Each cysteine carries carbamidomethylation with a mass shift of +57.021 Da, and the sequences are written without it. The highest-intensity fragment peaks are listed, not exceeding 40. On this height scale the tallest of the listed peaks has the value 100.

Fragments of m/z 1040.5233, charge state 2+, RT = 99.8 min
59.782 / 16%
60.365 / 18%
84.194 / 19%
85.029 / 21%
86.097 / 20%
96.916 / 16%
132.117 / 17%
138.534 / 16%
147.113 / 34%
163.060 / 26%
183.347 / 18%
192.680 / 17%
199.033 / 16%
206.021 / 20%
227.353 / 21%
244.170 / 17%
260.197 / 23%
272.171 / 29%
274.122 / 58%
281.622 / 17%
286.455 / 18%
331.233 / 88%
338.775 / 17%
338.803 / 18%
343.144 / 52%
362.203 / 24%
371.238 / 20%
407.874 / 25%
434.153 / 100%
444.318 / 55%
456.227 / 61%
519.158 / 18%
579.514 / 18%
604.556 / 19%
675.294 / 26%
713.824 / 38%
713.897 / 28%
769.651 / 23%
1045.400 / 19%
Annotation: y1 = 147.113 | y2 = 260.197 | y3 = 331.233 | y4 = 444.318 | b2 = 274.122 | b3 = 434.153 | b6 = 675.294 | L/I immonium = 86.097
Interpretation: ICCIGAGYVGGPTCAVIALK 90%
Formula: C90H150N24O26S3
Theoretical neutral mass: 2079.0315 Da
Error: +0.3 ppm
Explained intensity: 37%
Cleavages seen: 7 of 19
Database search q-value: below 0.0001
Source protein: UDP-glucose 6-dehydrogenase (CNAG_04969, J9VR87)
Protein's organism: Cryptococcus neoformans

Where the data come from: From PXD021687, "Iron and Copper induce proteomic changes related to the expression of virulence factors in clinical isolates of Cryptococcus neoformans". The specimen is from Cryptococcus neoformans VNI. Conditions of this sample: strain: clinical isolate 2807 (VNI); material: cytoplasmic protein extract of yeast cells; medium: minimal medium. Proteolysis: trypsin. Acquisition was done on Q Exactive HF.